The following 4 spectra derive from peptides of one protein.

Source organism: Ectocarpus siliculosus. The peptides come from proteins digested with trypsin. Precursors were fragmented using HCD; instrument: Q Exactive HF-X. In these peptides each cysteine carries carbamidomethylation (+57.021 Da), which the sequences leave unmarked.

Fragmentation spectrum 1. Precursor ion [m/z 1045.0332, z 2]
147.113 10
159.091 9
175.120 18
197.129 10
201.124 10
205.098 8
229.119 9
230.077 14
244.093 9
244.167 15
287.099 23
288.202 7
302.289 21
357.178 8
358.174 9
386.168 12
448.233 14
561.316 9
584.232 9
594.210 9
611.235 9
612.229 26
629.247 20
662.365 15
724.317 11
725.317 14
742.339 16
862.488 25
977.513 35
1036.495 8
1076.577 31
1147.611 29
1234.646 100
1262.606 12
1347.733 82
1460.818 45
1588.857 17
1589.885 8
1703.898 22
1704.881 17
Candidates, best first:
* DNGVDGAIISAVDSITLCLR (confidence 99%)
Assigned peaks: 175.120 (y1); 201.124 (internal-IS); 230.077 (b2); 244.093 (internal-DGA); 287.099 (b3); 288.202 (y2); 357.178 (internal-DGAI); 358.174 (a4); 386.168 (b4); 448.233 (y3); 561.316 (y4); 611.235 (b7-H2O); 612.229 (b7-NH3); 629.247 (b7); 662.365 (y5); 724.317 (b8-H2O); 725.317 (b8-NH3); 742.339 (b8); 862.488 (y7); 977.513 (y8); 1076.577 (y9); 1147.611 (y10); 1234.646 (y11); 1347.733 (y12); 1460.818 (y13); 1588.857 (y15); 1703.898 (y16)

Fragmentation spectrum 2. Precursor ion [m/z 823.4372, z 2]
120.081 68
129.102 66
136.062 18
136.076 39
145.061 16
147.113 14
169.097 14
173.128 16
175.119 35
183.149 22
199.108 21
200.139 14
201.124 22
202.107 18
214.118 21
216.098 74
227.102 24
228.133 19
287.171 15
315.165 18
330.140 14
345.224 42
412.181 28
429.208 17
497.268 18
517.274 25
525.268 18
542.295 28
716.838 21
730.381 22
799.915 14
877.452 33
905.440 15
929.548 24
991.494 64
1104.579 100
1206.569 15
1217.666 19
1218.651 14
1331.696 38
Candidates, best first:
* SGAVNILNFNVGDGLR (confidence 99%)
Assigned peaks: 120.081 (imm. F); 145.061 (b2); 175.119 (y1); 200.139 (internal-NI-CO); 214.118 (internal-VN); 216.098 (b3); 228.133 (internal-NI); 287.171 (a4); 315.165 (b4); 345.224 (y3); 412.181 (b5-NH3); 429.208 (b5); 517.274 (y5); 525.268 (b6-NH3); 542.295 (b6); 730.381 (y7); 877.452 (y8); 991.494 (y9); 1104.579 (y10); 1217.666 (y11); 1331.696 (y12)

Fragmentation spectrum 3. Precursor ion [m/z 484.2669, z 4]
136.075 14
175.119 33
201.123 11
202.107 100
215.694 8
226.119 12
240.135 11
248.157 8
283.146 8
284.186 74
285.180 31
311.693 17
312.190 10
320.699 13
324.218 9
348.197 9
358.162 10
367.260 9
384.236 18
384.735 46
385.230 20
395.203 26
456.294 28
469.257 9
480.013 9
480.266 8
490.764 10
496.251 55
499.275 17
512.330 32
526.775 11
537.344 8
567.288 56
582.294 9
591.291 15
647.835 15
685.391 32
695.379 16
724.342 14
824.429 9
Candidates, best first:
* RINKQLEDLEKATGYR (confidence 99%)
Assigned peaks: 136.075 (imm. Y); 175.119 (y1); 248.157 (b4-NH3++); 311.693 (b5-H2O++); 312.190 (b5-NH3++); 320.699 (b5++); 348.197 (y6++); 358.162 (internal-LED); 384.236 (b3); 395.203 (y3); 469.257 (y8++); 480.013 (prec-NH3++++); 480.266 (b12+++); 490.764 (b8-NH3++); 496.251 (y4); 499.275 (b8++); 512.330 (b4); 526.775 (y9++); 567.288 (y5); 582.294 (y10-H2O++); 591.291 (y10++); 647.835 (y11++); 695.379 (y6); 824.429 (y7)

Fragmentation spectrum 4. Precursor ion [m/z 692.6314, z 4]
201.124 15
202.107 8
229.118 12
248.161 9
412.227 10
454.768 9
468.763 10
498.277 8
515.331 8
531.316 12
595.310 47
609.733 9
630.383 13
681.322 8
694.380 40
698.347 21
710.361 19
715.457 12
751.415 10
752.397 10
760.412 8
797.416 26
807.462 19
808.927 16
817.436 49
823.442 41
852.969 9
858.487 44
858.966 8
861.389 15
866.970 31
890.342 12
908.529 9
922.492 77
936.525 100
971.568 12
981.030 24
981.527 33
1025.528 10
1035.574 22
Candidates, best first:
* AGVNRPDLLPKEQTNVIDLVSM(ox)LTK (confidence 99%)
Assigned peaks: 201.124 (internal-DL-CO); 229.118 (internal-DL); 248.161 (y2); 412.227 (b8++); 468.763 (b9++); 498.277 (b5); 531.316 (y5-CH4SO); 595.310 (y5); 630.383 (y6-CH4SO); 694.380 (y6); 698.347 (internal-PKEQTN); 710.361 (b7); 751.415 (b14-H2O++); 760.412 (b14++); 807.462 (y7); 808.927 (b15-NH3++); 817.436 (b15++); 823.442 (b8); 858.487 (y8-CH4SO); 858.966 (y15-H2O++); 866.970 (b16++); 908.529 (a9); 922.492 (y8); 936.525 (b9); 981.030 (b18++); 981.527 (b18++ isotope); 1035.574 (y9)

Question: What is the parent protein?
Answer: Thylakoid lumen 15.0 kDa protein (oec?, D8LD75).

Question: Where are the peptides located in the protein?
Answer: AGVNRPDLLPKEQTNVIDLVSMLTK (100-124), RINKQLEDLEKATGYR (129-144), SGAVNILNFNVGDGLR (184-199), DNGVDGAIISAVDSITLCLR (222-241).

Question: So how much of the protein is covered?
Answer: The protein has 269 residues and they cover 77 of them (29%).